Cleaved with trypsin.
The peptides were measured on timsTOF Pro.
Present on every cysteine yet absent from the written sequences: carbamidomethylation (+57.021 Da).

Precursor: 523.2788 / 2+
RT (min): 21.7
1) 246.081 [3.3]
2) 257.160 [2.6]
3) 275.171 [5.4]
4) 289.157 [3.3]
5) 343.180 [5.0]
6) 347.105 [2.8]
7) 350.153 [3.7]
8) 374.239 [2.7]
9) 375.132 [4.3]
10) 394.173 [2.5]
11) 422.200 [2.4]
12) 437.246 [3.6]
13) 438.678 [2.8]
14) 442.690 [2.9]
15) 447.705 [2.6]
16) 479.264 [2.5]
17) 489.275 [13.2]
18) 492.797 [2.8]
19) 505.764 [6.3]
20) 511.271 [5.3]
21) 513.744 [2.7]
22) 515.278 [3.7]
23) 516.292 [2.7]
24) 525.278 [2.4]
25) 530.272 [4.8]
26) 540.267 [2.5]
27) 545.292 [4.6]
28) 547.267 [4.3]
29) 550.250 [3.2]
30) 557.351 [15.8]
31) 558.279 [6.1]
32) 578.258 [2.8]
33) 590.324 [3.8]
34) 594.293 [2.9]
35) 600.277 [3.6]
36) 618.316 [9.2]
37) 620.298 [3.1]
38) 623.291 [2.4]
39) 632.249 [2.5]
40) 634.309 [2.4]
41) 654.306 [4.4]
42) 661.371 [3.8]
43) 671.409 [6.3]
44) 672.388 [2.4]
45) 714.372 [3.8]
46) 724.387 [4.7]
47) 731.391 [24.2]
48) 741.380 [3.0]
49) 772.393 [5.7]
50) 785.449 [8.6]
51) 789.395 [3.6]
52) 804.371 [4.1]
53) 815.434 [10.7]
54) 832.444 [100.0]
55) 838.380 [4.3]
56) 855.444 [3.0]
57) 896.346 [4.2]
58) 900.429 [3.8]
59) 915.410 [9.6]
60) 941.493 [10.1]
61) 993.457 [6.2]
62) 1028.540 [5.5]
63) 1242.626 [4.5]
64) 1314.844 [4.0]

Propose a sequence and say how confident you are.
NVTLEDVQK (confidence 99%)

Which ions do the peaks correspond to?
832.444 (y7); 731.391 (y6); 489.275 (y4); 618.316 (y5); 275.171 (y2); 654.306 (b6-H2O); 714.372 (y6-NH3); 374.239 (y3); 257.160 (y2-H2O); 540.267 (b5-NH3)

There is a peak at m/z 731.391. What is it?
m/z 731.391 is y6: the last 6 residues (LEDVQK), charge 1+.

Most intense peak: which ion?
The signal at m/z 832.444 is annotated y7: the last 7 residues (TLEDVQK), charge 1+.

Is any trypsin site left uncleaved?
None.